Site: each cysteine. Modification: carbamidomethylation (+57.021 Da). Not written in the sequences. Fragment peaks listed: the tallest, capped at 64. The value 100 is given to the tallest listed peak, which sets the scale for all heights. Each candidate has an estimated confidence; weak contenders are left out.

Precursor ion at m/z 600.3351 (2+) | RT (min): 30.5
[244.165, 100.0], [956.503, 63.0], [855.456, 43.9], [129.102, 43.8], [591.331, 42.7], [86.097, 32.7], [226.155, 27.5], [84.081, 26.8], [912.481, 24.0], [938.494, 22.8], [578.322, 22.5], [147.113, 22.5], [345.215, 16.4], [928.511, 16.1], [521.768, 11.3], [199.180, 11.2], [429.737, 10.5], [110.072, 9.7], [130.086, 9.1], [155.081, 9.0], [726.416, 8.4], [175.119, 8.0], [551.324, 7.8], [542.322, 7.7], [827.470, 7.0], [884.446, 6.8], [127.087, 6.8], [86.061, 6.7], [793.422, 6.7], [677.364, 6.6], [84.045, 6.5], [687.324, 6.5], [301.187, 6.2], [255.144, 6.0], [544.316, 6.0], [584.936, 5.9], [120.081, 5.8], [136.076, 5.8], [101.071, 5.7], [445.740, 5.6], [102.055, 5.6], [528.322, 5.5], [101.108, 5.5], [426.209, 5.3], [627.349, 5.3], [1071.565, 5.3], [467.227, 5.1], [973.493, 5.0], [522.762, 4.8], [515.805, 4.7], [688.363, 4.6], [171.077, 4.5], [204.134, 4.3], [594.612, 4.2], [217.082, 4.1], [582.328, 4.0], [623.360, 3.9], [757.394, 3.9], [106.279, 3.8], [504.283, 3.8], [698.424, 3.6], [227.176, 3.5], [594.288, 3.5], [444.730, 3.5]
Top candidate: ILDREVETPK (confidence 0.99)
Modified residues: none; Chemical formula: C52H90N14O18; Calculated mass: 1198.6558 Da; Backbone bonds with an ion: 7 of 9; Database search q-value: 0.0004; Protein: Desmocollin-3 (DSC3, Q14574); Residues: 532-541; Protein's organism: Homo sapiens; Measured neutral mass: 1198.656 Da; Residues whose order the peaks leave open: R4-E5
Marked peaks: 84.045 Imm-E-H2O; 84.081 Imm-K-NH3; 86.097 Imm-L/I; 101.108 Imm-K; 102.055 Imm-E; 129.102 y1-H2O; 130.086 y1-NH3; 147.113 y1; 199.180 a2; 226.155 y2-H2O; 227.176 b2; 244.165 y2; 345.215 y3; 429.737 y7(2+); 591.331 precursor-H2O(2+); 627.349 b5; 698.424 a6; 726.416 b6; 855.456 b7; 928.511 a8; 938.494 b8-H2O; 956.503 b8; 973.493 y8

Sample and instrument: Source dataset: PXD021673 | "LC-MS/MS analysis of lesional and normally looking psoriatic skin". Source species: Homo sapiens. Experimental condition: material: healthy skin; clinical group: healthy volunteer. The proteins were cleaved with trypsin. Note that the data were acquired on Q Exactive with HCD fragmentation.